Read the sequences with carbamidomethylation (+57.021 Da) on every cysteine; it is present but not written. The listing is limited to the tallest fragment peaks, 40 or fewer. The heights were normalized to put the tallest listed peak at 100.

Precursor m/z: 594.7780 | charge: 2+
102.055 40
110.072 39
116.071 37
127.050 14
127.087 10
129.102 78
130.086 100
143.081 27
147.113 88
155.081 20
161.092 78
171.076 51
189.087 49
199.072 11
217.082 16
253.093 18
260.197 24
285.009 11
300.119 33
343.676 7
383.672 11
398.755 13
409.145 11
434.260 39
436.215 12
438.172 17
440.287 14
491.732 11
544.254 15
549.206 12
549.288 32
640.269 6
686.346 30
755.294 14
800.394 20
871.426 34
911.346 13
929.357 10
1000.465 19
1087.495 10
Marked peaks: imm(E) 102.055; imm(H) 110.072; y1-H2O 129.102; y1-NH3 130.086; y1 147.113; a2 161.092; b2-H2O 171.076; b2 189.087; int SE-H2O 199.072; int SE 217.082; int HD 253.093; y2 260.197; b3-H2O 300.119; y6++ 343.676; y4 434.260; y8++ 436.215; int ANHD 438.172; y9-H2O++ 491.732; y10++ 544.254; y5 549.288; b6 640.269; y6 686.346; b7 755.294; y7 800.394; y8 871.426; b9-H2O 911.346; b9 929.357; y9 1000.465; y10 1087.495
Putative peptide: TSEANHDSSLK (0.99)
Modifications: none | Molecular formula: C47H77N15O21 | Mass error: -0.3 ppm | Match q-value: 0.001 | Species: Mus musculus | Observed mass: 1187.541 Da | Residues the ladder does not order: none

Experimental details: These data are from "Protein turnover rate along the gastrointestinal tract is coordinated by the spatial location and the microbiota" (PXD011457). The origin of the sample is Mus musculus. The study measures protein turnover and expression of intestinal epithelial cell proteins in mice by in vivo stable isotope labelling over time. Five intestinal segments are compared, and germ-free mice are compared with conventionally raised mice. Conditions of this sample: fraction: SAX fraction pH 11. The proteins were cleaved with trypsin. Precursor fragmentation: HCD.